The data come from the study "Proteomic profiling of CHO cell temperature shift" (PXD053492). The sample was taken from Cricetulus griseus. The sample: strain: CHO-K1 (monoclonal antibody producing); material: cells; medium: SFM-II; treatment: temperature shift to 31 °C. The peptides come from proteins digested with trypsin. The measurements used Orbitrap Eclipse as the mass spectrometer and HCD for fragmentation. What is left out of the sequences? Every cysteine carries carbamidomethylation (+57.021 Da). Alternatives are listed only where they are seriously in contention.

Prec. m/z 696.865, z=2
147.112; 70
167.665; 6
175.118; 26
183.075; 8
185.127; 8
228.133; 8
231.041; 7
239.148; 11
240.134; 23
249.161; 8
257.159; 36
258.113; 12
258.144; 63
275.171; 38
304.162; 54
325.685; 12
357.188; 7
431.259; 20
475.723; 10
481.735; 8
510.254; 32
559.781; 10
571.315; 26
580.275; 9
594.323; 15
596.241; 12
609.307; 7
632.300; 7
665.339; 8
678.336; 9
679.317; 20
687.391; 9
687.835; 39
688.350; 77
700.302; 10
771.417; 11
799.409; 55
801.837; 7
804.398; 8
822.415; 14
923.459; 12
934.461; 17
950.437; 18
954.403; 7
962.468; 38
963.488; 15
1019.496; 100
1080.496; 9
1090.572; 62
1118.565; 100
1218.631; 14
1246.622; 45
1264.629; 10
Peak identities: y1 at 147.112 | y2 at 275.171 | y4 at 431.259 | y5 at 594.323 | y7 at 822.415 | y8 at 923.459 | b3 at 357.188 | b5 at 571.315 | b7 at 799.409 | b8 at 962.468 | b8++ at 481.735 | b9 at 1019.496 | b9++ at 510.254 | b10 at 1118.565 | b10++ at 559.781 | b11 at 1246.622 | y2-H2O at 257.159 | y2-NH3 at 258.144 | y11-H2O at 1218.631 | b6-H2O++ at 325.685 | a7 at 771.417 | a10 at 1090.572 | parent-NH3++ at 688.350 | internal VQ at 228.133
Best hit: RAEITPMYGVQK 0.99
Elemental formula: C61H101N17O18S; Calculated monoisotopic mass: 1391.7231 Da; Backbone bonds with an ion: 8 of 11; Protein: Growth hormone-inducible transmembrane protein (Ghitm, G3HLR4); Species: Cricetulus griseus; Residues the ladder does not order: R1-E3, P6-M7